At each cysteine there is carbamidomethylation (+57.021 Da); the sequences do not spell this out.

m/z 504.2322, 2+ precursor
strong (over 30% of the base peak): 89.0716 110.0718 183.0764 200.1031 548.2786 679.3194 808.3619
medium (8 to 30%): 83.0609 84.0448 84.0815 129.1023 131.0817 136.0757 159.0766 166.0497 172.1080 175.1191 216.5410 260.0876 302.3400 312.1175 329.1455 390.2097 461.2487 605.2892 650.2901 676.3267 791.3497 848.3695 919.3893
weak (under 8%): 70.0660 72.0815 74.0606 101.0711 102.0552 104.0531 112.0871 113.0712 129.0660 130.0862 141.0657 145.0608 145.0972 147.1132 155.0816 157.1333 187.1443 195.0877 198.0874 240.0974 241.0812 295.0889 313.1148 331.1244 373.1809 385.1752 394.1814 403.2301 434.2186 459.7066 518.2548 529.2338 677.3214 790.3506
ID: AQEMSASQR - 99%
Modifications: none
Molecular formula: C38H66N14O16S
Monoisotopic mass: 1006.4502 Da
Precursor error: -0.3 ppm
Matched intensity: 56%
Bonds covered: 6 of 8
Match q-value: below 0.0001
Fragment annotation: y1 at 175.1191 | y3 at 390.2097 | y4 at 461.2487 | y5 at 548.2786 | y6 at 679.3194 | y7 at 808.3619 | b2 at 200.1031 | b3 at 329.1455 | y3-NH3 at 373.1809 | y7-H2O at 790.3506 | y8-NH3 at 919.3893 | y8-H2O++ at 459.7066 | b2-NH3 at 183.0764 | b3-NH3 at 312.1175 | a2 at 172.1080 | int SA-CO at 131.0817 | int SA-H2O at 141.0657 | int SA at 159.0766 | imm. E-H2O at 84.0448 | imm. Q at 101.0711 | imm. E at 102.0552 | imm. M at 104.0531 | imm. R-NH3 at 112.0871

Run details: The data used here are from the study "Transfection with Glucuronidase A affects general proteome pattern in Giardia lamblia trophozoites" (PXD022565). Sample species: Giardia duodenalis assemblage B. Trophozoite pellets lysed in 8 M urea, reduced, alkylated, acetone precipitated, trypsin digested; 500 ng injected in triplicate on EASY-nLC 1000 C18 60 min gradient, Q Exactive HF, top-15 data-dependent acquisition. Recorded for this sample: strain: WBC6; material: trophozoites; genotype: wild type (untransfected); medium: modified TYI-S-33. Digestion was done with trypsin. Spectra were acquired by HCD fragmentation; the instrument was Q Exactive HF.